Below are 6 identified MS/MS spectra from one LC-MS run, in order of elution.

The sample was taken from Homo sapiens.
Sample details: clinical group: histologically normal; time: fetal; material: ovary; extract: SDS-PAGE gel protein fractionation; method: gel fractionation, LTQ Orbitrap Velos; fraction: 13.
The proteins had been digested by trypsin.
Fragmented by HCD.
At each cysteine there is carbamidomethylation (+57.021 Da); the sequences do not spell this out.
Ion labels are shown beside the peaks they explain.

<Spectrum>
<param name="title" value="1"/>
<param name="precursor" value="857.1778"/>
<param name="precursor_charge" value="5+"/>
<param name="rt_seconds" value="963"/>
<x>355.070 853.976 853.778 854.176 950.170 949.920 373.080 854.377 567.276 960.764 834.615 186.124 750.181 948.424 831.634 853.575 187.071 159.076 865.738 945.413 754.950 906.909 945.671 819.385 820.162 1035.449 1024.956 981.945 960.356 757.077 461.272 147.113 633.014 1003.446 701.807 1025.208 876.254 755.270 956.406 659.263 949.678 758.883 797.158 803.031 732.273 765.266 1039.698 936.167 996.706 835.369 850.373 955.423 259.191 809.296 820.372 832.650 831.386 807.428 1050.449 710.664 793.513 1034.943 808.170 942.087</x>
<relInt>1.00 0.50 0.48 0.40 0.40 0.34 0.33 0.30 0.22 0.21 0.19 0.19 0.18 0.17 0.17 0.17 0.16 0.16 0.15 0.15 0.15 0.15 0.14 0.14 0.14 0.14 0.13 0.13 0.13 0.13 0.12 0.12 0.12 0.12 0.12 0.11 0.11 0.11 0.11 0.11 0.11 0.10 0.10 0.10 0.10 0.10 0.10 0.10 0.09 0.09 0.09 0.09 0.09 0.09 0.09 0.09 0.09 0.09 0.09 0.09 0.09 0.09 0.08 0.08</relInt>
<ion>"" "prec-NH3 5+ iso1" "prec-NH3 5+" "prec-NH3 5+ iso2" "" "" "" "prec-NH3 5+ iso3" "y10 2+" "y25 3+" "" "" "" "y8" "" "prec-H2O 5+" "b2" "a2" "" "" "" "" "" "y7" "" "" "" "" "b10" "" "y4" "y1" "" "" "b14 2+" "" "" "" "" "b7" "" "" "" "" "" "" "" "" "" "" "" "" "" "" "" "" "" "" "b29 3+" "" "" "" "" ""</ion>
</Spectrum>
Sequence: GEDGKGN[Deamidated]GEDGKEKGEDEKEEEDRKETGDGKENEDGKEK - very likely
Chemical formula: C168H269N51O80 | Precursor error: -0.5 ppm | Explained intensity: 34%

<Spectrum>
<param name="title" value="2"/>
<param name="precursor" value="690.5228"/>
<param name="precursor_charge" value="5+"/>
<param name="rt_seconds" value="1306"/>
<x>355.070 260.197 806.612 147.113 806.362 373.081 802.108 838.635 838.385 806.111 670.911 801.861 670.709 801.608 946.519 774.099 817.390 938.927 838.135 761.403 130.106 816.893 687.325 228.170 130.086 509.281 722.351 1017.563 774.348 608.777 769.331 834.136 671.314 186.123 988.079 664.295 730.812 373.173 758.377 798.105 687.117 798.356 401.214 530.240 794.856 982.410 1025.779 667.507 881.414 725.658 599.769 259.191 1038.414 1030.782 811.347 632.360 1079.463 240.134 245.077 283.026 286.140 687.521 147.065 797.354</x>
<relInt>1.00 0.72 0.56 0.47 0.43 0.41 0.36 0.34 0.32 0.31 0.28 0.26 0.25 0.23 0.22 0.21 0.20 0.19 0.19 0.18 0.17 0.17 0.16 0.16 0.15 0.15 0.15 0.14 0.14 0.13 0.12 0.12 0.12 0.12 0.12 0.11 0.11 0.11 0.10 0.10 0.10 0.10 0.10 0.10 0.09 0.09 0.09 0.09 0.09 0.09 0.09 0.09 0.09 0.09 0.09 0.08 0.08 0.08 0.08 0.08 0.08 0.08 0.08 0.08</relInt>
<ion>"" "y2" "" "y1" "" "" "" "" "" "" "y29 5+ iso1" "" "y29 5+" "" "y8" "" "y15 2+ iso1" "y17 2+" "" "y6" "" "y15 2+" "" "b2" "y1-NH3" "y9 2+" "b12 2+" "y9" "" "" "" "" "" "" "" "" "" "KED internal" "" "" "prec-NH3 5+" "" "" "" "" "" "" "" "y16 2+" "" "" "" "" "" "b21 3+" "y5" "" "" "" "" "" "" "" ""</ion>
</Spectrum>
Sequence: VKEDEKEREDGKEDEGGNEEEAGKEKEDLK - very likely
Chemical formula: C139H226N40O62 | Precursor error: +0.4 ppm | Explained intensity: 33%

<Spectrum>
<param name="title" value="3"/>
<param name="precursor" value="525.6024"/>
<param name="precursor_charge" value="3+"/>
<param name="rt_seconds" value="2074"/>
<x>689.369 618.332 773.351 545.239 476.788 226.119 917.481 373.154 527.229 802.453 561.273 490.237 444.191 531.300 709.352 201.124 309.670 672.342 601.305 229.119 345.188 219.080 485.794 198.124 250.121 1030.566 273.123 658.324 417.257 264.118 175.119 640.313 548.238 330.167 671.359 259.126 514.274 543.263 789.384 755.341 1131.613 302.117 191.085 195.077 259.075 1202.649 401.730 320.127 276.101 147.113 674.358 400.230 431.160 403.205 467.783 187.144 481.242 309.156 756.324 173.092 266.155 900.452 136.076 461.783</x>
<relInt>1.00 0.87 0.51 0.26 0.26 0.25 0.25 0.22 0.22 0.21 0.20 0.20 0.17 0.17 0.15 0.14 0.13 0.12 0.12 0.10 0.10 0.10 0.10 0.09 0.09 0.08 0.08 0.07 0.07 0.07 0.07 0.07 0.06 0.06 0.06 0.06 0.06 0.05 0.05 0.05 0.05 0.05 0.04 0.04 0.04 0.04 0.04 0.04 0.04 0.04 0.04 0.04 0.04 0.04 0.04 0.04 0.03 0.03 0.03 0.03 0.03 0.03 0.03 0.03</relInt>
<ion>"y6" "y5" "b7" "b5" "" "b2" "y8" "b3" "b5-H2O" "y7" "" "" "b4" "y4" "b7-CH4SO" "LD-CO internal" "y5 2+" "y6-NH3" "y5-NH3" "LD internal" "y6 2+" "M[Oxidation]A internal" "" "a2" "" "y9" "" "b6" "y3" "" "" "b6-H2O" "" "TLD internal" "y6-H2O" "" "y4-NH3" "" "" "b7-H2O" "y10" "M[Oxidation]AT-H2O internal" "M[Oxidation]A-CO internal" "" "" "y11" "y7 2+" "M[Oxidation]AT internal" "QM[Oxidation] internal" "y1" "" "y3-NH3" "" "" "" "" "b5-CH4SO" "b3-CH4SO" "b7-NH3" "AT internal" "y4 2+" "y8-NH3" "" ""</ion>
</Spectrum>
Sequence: PQM[Oxidation]ATLDIASNNRK - near certain
Chemical formula: C64H111N21O23S | Precursor error: -1.8 ppm | Explained intensity: 80%

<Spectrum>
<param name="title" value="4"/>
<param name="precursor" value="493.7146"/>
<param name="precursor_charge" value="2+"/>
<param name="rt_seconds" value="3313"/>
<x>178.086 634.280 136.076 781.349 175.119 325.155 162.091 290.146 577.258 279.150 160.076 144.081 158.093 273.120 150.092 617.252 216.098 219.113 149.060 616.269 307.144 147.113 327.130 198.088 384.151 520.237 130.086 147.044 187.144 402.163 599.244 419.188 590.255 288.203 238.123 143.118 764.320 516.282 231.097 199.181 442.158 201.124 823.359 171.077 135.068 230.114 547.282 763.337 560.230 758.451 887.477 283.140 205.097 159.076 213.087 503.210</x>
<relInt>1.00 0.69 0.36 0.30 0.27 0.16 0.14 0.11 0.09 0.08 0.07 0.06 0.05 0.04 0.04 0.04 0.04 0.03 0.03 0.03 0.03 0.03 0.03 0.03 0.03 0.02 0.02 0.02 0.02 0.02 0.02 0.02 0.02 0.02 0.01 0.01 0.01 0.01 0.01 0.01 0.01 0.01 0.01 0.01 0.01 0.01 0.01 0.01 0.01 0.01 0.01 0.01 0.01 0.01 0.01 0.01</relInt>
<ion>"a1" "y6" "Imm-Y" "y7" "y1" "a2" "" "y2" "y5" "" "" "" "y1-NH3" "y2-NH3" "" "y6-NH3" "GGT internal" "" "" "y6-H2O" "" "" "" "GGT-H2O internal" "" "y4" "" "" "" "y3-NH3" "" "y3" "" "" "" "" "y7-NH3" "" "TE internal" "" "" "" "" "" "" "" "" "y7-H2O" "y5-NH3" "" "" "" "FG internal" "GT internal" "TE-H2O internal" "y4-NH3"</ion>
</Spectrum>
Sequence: [Acetyl]-YFGGTEDR - near certain
Chemical formula: C43H59N11O16 | Precursor error: +0.5 ppm | Explained intensity: 80%

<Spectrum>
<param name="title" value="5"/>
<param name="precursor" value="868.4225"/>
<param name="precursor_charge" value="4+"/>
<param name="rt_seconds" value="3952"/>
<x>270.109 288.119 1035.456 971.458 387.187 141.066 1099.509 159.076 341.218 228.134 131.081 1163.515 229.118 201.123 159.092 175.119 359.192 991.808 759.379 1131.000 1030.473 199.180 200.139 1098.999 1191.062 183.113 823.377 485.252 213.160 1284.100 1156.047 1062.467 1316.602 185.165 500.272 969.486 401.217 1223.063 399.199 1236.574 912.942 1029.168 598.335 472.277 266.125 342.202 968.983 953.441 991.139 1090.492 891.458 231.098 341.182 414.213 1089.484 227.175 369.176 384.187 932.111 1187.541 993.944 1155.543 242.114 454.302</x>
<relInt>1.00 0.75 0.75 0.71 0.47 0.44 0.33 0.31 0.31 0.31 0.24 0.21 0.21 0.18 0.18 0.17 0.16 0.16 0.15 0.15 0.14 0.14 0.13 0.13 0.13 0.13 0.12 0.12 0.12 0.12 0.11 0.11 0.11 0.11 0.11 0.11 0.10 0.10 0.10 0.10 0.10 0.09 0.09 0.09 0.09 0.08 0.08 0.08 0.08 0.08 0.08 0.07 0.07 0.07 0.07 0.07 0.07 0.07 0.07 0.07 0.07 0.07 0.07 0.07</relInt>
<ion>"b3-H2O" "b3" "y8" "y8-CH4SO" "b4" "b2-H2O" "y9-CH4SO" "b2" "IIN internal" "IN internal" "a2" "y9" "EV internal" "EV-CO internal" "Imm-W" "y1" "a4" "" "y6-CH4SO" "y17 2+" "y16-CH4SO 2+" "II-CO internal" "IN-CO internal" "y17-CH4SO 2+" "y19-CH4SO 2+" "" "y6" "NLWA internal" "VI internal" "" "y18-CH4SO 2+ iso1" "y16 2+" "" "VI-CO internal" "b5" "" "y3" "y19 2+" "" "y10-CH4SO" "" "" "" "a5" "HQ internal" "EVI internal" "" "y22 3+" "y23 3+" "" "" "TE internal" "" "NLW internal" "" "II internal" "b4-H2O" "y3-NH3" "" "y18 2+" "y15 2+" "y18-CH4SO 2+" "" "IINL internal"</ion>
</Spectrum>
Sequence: GTEVIINLWALHHNEKEWHQPDQFM[Oxidation]PER - near certain
Chemical formula: C156H228N44O45S | Precursor error: -0.5 ppm | Explained intensity: 87%

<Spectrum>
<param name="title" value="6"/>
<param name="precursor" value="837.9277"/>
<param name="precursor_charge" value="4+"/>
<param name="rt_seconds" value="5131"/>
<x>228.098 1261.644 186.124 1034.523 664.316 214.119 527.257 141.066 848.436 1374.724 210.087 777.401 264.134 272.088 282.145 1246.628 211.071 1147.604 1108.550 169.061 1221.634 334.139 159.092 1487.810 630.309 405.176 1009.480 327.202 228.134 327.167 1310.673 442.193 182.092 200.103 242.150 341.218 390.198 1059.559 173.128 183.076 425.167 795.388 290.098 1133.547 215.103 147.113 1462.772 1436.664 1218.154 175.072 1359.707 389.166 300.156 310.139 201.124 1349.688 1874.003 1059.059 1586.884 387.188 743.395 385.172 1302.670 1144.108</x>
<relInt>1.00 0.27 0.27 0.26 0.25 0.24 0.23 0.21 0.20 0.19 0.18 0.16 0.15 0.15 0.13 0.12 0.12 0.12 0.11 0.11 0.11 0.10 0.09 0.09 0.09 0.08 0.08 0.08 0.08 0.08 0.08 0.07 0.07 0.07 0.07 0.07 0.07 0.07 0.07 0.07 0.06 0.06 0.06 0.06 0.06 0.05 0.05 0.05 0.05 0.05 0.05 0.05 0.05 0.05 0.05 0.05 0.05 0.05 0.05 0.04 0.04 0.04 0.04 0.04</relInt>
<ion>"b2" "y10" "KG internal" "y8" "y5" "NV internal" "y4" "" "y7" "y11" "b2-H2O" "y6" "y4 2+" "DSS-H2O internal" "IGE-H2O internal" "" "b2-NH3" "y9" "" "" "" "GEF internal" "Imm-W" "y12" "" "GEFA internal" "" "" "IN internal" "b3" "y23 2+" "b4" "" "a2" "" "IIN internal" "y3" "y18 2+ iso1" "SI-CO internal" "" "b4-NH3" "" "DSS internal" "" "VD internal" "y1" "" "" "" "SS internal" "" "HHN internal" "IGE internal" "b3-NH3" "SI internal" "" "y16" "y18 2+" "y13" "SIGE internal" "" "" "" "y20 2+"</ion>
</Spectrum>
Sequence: [Acetyl]-ANVDSSIGEFAVDKGTEVIINLWALHHNEK - near certain
Chemical formula: C149H230N40O48 | Precursor error: +0.9 ppm | Explained intensity: 78%